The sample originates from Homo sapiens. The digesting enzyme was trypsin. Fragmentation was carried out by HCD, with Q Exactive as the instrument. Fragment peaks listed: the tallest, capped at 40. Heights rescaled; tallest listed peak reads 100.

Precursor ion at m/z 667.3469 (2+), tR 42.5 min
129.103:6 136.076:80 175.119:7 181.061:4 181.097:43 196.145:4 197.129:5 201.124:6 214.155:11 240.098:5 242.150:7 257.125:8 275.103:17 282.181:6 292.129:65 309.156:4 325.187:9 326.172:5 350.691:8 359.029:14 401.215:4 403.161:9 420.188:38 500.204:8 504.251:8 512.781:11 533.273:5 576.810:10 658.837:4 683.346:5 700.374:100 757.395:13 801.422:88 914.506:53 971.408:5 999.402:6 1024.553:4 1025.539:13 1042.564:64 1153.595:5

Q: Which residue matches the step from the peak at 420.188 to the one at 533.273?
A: gap=113.085; residue=leucine or isoleucine (L/I); residue mass=113.084

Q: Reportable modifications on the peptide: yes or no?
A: No, none to report.

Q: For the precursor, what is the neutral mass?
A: In daltons, 1332.679, from (m/z − 1.00728) × 2.

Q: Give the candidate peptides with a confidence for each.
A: YQQITPVNQSR
Confidence: 0.99

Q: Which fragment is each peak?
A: 136.076 is immonium Y | 175.119 is y1 | 197.129 is int. PV | 214.155 is int. QI-CO | 242.150 is int. QI | 257.125 is int. QQ | 275.103 is b2-NH3 | 292.129 is b2 | 350.691 is y6++ | 401.215 is y7++ | 403.161 is b3-NH3 | 420.188 is b3 | 504.251 is y4 | 512.781 is y9-H2O++ | 533.273 is b4 | 576.810 is y10-H2O++ | 658.837 is precursor-NH3++ | 683.346 is y6-NH3 | 700.374 is y6 | 801.422 is y7 | 914.506 is y8 | 1024.553 is y9-H2O | 1025.539 is y9-NH3 | 1042.564 is y9 | 1153.595 is y10-NH3

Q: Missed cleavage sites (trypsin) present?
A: Zero.